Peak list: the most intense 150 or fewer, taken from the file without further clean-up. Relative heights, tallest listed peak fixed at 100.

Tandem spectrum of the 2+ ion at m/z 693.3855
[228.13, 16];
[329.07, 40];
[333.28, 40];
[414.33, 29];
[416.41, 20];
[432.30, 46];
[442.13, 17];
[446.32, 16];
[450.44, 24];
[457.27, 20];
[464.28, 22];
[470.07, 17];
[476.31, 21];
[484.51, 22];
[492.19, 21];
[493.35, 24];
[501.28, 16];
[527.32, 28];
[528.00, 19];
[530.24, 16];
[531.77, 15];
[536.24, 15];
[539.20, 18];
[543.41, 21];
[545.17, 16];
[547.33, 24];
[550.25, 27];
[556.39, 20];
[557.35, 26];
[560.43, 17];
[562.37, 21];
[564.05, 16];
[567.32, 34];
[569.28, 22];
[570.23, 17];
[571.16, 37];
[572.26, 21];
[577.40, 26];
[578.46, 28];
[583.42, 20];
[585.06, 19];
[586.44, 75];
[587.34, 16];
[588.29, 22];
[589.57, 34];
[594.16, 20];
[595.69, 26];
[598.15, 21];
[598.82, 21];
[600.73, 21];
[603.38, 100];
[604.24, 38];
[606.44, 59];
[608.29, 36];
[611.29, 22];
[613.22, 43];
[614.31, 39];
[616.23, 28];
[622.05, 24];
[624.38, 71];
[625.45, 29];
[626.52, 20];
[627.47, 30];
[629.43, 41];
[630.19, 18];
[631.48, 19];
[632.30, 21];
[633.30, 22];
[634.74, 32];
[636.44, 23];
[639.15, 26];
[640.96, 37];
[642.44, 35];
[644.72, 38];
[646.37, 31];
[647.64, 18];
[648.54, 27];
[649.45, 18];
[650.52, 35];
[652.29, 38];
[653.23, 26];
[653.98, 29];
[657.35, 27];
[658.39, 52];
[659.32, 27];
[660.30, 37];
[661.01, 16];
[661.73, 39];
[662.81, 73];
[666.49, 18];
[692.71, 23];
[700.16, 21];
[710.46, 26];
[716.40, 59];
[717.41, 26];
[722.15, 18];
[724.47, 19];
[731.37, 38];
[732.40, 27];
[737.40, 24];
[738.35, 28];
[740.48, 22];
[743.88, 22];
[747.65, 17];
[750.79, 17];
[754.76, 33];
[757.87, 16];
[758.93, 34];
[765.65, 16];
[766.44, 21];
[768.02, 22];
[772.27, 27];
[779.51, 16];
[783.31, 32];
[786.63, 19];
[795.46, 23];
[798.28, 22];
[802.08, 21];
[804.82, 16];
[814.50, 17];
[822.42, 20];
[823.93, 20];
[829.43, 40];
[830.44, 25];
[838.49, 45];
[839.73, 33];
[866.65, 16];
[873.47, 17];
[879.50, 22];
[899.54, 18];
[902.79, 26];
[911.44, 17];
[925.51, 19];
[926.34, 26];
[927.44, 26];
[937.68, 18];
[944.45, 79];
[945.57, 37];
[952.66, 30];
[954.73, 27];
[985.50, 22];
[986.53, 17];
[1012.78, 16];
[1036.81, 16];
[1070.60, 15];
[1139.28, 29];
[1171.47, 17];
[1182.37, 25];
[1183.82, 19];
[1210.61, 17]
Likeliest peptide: DVNLDLIK(carb)VEGK (good, 90%)
Intensity explained: 17% | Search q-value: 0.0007 | Measured neutral mass: 1384.756 Da | Residues whose order the peaks leave open: D1-V2, E10-K12
Matched peaks: 333.28 (y3) | 432.30 (y4) | 603.38 (y5) | 716.40 (y6) | 829.43 (y7) | 944.45 (y8) | 586.44 (y10^2) | 329.07 (b3) | 442.13 (b4) | 557.35 (b5) | 783.31 (b7) | 539.20 (b5-H2O) | 604.24 (y5 iso1) | 717.41 (y6 iso1) | 830.44 (y7 iso1) | 945.57 (y8 iso1)

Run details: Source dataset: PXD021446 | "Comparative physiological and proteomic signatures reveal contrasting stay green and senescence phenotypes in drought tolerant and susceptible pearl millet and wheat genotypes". The study's record names Triticum aestivum and [Pennisetum] glaucum subsp. monodii. Comparative physiological and proteomic study of drought stress responses in drought-tolerant and susceptible genotypes of pearl millet (843-22B, ICTP8203) and wheat (White Fife, TRI 5630). Roots, leaves and seeds were collected from well-watered control and drought-stressed plants with four biological replicates per condition to define stay-green and senescence proteome signatures. Recorded for this sample: extract: total protein, SDS-PAGE pre-fractionated, in-gel tryptic digest. enzyme=trypsin. Instrument used: LTQ Orbitrap Elite. Fragmentation used: CID. Expect fragment mass errors of up to 0.5 m/z.